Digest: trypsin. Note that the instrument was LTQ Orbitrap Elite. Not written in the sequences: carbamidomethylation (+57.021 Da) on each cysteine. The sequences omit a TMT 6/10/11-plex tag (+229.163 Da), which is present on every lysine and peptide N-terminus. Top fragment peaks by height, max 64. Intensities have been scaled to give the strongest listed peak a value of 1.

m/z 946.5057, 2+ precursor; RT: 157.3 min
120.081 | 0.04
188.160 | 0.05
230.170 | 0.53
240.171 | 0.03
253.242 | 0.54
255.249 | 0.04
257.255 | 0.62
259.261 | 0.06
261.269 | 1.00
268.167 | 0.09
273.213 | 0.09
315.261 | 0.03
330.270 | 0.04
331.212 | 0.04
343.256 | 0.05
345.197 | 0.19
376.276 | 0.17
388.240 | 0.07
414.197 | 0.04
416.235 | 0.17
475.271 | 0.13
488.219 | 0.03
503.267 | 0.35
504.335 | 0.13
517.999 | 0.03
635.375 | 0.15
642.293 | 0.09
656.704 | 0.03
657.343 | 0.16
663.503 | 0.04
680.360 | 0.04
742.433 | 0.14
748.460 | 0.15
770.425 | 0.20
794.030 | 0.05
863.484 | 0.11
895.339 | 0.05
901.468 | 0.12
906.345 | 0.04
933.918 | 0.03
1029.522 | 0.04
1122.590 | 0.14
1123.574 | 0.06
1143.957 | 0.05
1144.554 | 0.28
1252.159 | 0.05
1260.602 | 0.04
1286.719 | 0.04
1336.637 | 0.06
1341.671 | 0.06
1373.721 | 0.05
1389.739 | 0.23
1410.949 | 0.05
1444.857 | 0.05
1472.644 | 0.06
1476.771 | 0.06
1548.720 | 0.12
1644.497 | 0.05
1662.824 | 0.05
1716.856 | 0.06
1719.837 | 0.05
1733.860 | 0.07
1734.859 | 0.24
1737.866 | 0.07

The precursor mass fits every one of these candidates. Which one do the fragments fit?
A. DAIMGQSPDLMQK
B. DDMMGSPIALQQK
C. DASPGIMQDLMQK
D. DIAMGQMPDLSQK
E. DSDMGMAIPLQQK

C, namely DASPGIMQDLMQK. For the b and y ions, the match counts are 10 for A, 4 for B, 16 for C, 3 for D and 4 for E.

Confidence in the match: 99%
Marked peaks:
whole tag	230.17
b3	503.27
b9	1144.55
y10	1389.74
b6	770.43
b1	345.20
b2	416.24
y1	376.28
b5	657.34
y3	635.38
y4	748.46
y7	1122.59
a6	742.43
y2	504.34
a3	475.27
b7	901.47
y5	863.48
int PGIMQD	642.29
int PGI	268.17
a2	388.24
y11	1476.77
b8	1029.52
int IMQD	488.22